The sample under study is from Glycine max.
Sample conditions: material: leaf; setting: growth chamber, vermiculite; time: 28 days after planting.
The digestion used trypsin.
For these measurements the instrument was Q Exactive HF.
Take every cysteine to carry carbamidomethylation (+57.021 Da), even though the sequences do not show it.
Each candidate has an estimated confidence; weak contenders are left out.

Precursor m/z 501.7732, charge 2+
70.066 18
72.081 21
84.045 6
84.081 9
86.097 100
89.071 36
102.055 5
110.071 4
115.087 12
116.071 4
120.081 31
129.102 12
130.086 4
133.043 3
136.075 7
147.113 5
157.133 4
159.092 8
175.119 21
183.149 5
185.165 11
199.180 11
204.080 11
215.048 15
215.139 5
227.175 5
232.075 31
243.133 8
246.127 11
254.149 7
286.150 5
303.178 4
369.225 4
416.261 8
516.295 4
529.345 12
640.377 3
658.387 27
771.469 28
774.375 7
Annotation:
- 84.05: imm(E-H2O)
- 86.10: imm(L/I)
- 102.06: imm(E)
- 133.04: imm(C(cam))
- 175.12: y1
- 199.18: int LL-CO
- 204.08: a2
- 215.14: int IE-CO
- 227.18: int LL
- 232.08: b2
- 243.13: int IE
- 286.15: y2-NH3
- 303.18: y2
- 416.26: y3
- 529.35: y4
- 640.38: y5-H2O
- 658.39: y5
- 771.47: y6
Candidate sequences:
* ACIELLQR - 0.99
Chemical formula: C42H75N13O13S | Calculated mass: 1001.5328 Da | Precursor error: -1.0 ppm | Share of listed intensity explained: 55% | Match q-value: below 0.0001 | Stretches of unproven order: A1-C2